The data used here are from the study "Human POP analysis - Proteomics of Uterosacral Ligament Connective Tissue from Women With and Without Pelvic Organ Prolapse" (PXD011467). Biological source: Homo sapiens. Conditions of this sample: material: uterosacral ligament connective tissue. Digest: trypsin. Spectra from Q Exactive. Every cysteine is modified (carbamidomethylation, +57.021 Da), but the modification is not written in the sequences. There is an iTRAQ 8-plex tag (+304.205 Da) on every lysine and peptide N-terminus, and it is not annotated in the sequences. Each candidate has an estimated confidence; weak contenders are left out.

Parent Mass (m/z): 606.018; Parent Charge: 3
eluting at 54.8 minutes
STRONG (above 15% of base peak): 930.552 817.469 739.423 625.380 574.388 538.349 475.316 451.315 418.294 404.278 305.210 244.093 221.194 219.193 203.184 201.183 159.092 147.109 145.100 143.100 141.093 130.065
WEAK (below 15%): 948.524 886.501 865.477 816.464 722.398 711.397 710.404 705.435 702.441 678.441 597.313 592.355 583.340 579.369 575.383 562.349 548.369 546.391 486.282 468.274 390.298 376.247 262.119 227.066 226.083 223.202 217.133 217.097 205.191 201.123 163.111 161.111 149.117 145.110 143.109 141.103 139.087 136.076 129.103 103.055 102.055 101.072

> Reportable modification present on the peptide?
Negative.

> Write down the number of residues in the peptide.
It contains 11 residues.

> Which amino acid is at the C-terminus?
That is lysine (K).

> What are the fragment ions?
{"y1 +K": 451.315, "y2 +S": 538.349, "y3 +S": 625.380, "y4 +N": 739.423, "b1 +L": 418.294, "b2 +G": 475.316, "b3 +V": 574.388, "b4 +Q": 702.441, "b5 +D": 817.469, "b6 +L": 930.552, "y4-NH3": 722.398, "a1": 390.298, "a3": 546.391, "internal-QD": 244.093, "internal-FN": 262.119, "imm(Q)": 101.072, "whole tag": 305.210}

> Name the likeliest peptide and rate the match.
LGVQDLFNSSK - very strong

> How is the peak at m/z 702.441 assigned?
The peak at m/z 702.441 is the ion b4, which here means the first 4 residues (LGVQ), charge 1+.

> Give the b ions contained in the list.
b1, b2, b3, b4, b5 and b6.

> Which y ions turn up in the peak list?
y1, y2, y3 and y4.

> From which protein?
Leukocyte elastase inhibitor (SERPINB1, P30740), residues 291 to 301.